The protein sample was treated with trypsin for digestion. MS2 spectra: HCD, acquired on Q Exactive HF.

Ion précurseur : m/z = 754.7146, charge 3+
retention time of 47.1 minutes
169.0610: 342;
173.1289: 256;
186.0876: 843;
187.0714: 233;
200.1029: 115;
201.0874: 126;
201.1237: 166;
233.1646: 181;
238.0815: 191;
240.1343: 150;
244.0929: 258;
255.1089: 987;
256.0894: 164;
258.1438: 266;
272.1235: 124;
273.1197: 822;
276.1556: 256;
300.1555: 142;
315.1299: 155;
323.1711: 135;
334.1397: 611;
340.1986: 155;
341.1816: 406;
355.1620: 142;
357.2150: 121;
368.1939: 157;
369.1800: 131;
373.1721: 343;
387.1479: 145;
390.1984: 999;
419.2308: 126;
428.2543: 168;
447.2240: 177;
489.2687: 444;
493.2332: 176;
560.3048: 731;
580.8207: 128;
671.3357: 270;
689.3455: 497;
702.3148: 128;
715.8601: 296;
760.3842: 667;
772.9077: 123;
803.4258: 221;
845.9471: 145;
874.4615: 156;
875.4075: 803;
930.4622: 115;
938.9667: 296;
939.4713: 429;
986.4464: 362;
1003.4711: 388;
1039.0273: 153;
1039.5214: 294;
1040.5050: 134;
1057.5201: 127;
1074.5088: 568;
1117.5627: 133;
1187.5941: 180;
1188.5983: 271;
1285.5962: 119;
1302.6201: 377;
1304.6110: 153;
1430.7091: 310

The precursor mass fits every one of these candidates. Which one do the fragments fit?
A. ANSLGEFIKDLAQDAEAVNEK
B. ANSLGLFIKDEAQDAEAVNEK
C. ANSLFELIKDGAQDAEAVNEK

Option A, ANSLGEFIKDLAQDAEAVNEK. Number of matched b and y ions: 17 for A, 13 for B and 13 for C.

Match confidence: near certain, 99%
Ions assigned: 276.1556 y2, 390.1984 y3, 489.2687 y4, 560.3048 y5, 689.3455 y6, 760.3842 y7, 875.4075 y8, 1003.4711 y9, 1074.5088 y10, 1187.5941 y11, 1302.6201 y12, 1430.7091 y13, 715.8601 y13(2+), 938.9667 y17(2+), 1039.0273 y19(2+), 186.0876 b2, 273.1197 b3, 258.1438 y2-H2O, 373.1721 y3-NH3, 671.3357 y6-H2O, 986.4464 y9-NH3, 493.2332 y9-H2O(2+), 1285.5962 y12-NH3, 930.4622 y17-NH3(2+), 169.0610 b2-NH3, 255.1089 b3-H2O, 368.1939 b4-H2O, 369.1800 b4-NH3, 702.3148 b7-NH3, 173.1289 SL-CO internal, 187.0714 GE internal, 200.1029 AQ internal, 201.0874 AE internal, 201.1237 SL internal, 244.0929 QD internal, 272.1235 AEA internal, 300.1555 LGE internal, 315.1299 AQD internal, 334.1397 GEF internal, 357.2150 IKD internal, 428.2543 KDLA internal, 447.2240 LGEF internal, 939.4713 y17(2+) isotope, 1039.5214 y19(2+) isotope